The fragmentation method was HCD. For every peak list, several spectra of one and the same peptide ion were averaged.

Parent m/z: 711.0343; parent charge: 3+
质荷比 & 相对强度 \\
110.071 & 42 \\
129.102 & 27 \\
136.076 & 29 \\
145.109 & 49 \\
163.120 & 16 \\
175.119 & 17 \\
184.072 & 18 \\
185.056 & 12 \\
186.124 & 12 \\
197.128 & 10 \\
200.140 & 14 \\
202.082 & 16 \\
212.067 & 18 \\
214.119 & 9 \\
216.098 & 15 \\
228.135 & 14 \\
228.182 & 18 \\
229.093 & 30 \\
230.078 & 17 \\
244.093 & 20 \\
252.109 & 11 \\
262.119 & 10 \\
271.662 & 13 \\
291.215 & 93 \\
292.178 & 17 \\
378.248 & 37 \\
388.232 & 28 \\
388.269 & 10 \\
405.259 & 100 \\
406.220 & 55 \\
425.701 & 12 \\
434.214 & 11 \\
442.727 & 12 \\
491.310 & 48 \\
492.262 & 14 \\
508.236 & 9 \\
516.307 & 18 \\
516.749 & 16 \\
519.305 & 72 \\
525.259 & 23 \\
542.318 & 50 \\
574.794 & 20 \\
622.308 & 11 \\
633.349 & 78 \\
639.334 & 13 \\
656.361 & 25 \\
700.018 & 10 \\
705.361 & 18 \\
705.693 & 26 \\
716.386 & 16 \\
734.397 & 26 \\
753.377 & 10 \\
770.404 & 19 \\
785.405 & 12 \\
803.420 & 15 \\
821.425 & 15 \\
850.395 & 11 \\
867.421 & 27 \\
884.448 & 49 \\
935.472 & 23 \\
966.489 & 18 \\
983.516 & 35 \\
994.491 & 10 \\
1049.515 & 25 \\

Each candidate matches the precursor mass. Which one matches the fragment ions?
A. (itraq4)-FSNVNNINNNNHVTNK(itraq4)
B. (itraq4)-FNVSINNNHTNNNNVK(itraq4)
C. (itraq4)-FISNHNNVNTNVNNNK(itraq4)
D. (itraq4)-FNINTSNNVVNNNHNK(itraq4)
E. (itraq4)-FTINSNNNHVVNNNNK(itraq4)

(D)

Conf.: high, 99%
Peaks accounted for: y1 +K(itraq4) (291.215); y2 +N (405.259); y3 +H (542.318); y3^2 (271.662); y4 +N (656.361); y5 +N (770.404); y6 +N (884.448); y6^2 (442.727); y7 +V (983.516); y7^2 (492.262); b1 +(itraq4)-F (292.178); b2 +N (406.220); b3 +I (519.305); b4 +N (633.349); b5 +T (734.397); b6 +S (821.425); b7 +N (935.472); b8 +N (1049.515); y2-NH3 (388.232); y4-NH3 (639.334); y5-NH3 (753.377); y6-NH3 (867.421); y6-NH3^2 (434.214); y7-NH3 (966.489); b5-H2O (716.386); b6-H2O (803.420); a3 (491.310); p-NH3^3 (705.361); internal-SN-H2O (184.072); internal-NV-CO (186.124); internal-NI-CO (200.140); internal-SN (202.082); internal-NV (214.119); internal-NT (216.098); internal-NI (228.135); internal-NN (229.093); internal-NH (252.109); Imm-H (110.071); whole tag (145.109); p-NH3^3 M+1 (705.693)